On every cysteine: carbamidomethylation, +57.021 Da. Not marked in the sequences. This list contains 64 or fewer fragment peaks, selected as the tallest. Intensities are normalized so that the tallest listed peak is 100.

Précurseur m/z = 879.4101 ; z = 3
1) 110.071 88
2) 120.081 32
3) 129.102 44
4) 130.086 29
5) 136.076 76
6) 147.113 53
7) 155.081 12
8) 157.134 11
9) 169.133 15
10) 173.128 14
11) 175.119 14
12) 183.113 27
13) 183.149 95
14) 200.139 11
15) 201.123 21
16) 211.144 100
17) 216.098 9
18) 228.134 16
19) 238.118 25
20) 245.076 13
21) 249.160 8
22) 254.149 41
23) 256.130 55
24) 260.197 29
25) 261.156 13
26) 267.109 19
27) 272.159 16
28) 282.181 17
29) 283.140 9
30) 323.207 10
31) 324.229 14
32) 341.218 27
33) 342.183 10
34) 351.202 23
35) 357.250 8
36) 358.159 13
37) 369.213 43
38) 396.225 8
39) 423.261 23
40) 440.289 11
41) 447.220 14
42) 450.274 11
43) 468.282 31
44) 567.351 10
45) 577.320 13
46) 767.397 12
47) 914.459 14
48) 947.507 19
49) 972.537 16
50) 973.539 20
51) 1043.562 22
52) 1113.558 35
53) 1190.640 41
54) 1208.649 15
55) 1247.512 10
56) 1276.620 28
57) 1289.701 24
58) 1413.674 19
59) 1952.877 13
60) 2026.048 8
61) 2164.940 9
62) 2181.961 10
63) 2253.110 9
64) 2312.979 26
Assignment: IPLMNDGFDGYHYAQFNTEYLK (prob. 0.99)
Precursor mass error: +1.2 ppm; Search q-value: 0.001; Residues whose order the peaks leave open: I1-P2, N5-D6, G7-Y11, A14-Q15, N17-E19
Fragment assignments: Imm-H 110.071, Imm-F 120.081, y1-H2O 129.102, y1-NH3 130.086, Imm-Y 136.076, y1 147.113, a2 183.149, b2 211.144, internal-NT 216.098, y2 260.197, b3 324.229, internal-PLM 342.183, y3 423.261, y6 767.397, y7 914.459, y9 1113.558, y10 1276.620, y11 1413.674, y16 1952.877, y18-NH3 2164.940, y18 2181.961, y19 2312.979

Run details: The study covers Spodoptera frugiperda and Trichoplusia ni. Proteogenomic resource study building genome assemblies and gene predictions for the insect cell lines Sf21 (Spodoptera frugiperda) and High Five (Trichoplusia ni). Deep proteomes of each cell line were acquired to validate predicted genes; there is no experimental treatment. Sample conditions: strain: Sf21; material: cells; extract: tryptic peptides, high pH reversed-phase prefractionated; method: MaxQuant Andromeda peak list, HCD FTMS. Protease used: trypsin. Note that fragments of known charge are reported as if singly charged.